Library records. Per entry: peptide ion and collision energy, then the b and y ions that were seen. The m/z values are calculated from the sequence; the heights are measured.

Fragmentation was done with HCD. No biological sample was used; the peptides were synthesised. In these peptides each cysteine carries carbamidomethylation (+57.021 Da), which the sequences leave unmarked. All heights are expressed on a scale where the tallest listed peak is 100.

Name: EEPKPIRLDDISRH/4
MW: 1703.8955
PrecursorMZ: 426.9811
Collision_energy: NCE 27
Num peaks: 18
156.077 18 y1
256.651 26 y4^2
259.092 4 b2
312.178 4 y2
314.164 4 y5^2
371.678 4 y6^2
399.210 36 y3
407.895 23 y10^3
450.593 5 y11^3
482.944 26 y12^3
506.270 4 y8^2
512.294 5 y4
517.283 7 b13^3
562.812 4 y9^2
597.312 11 b10^2
611.339 100 y10^2
627.321 11 y5
675.386 7 y11^2